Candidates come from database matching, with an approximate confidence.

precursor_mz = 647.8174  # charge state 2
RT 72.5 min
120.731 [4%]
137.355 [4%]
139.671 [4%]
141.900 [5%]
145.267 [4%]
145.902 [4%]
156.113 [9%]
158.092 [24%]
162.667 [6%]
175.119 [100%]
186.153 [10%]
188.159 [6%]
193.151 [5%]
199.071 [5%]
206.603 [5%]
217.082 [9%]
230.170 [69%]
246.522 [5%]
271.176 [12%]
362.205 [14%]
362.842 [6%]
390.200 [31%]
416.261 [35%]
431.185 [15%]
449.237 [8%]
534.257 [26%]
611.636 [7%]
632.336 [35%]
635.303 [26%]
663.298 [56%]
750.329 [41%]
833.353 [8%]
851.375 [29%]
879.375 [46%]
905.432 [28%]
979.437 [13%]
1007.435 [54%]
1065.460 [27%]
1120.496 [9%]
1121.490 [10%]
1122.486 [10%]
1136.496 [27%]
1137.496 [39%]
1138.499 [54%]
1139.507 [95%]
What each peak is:
* 175.119 = y1 +R
* 416.261 = y3 +QL
* 632.336 = y5 +SE
* 905.432 = y8 +SGE
* 390.200 = b1 +(+229.16)-C(+57.02)
* 534.257 = b3 +SG
* 663.298 = b4 +E
* 750.329 = b5 +S
* 879.375 = b6 +E
* 1007.435 = b7 +Q
* 158.092 = y1-NH3
* 271.176 = y2-NH3
* 362.205 = a1
* 449.237 = a2
* 635.303 = a4
* 851.375 = a6
* 979.437 = a7
* 199.071 = ES-H2O internal
* 217.082 = ES internal
* 230.170 = tag ion
Candidate: (+229.16)-C(+57.02)SGESEQLR
Match probability: 0.99
Next best: -
Modifications: a TMT 6/10/11-plex tag on the N-terminus and carbamidomethylation on C1; Molecular formula: C48[13C]4H88N15[15N]O20S; Calculated mass: 1293.6186 Da; Precursor error: +1.3 ppm; Matched intensity: 64%; Organism: Homo sapiens; Precursor neutral mass: 1293.620 Da; Order not shown by the fragments: S2-G3

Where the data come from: Biological source: Homo sapiens. The sample: material: lung tissue; clinical group: never-smoker lung adenocarcinoma without EGFR or ALK alteration; extract: tryptic peptides, high-pH reversed-phase fraction, global proteome; fraction: 4. The digest was prepared with trypsin. Instrument and fragmentation method: Q Exactive, HCD.